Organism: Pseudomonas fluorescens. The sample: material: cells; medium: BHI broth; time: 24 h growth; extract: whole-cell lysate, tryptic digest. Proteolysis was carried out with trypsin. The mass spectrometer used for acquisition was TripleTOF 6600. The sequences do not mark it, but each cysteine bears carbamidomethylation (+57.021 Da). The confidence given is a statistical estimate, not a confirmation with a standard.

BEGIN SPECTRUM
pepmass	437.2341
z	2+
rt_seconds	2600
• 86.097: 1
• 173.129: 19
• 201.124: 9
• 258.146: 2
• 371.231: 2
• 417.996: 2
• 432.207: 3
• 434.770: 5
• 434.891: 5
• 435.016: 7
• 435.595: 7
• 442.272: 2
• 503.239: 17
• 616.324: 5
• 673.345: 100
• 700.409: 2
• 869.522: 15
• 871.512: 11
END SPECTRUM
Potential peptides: {"SIGLACPR": "99%"}
PTMs: only the fixed ones
Chemical formula: C36H64N12O11S
Calculated mass: 872.4538 Da
Precursor mass error: -0.2 ppm
Cleavages seen: 4 of 7
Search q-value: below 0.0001
Species: Pseudomonas fluorescens
Neutral mass: 872.454 Da
Order taken from the database: S1-I2, C6-R8
Fragment matches: 86.097 (imm L/I), 173.129 (a2), 201.124 (b2), 258.146 (b3), 371.231 (b4), 432.207 (y3), 442.272 (b5), 503.239 (y4), 616.324 (y5), 673.345 (y6)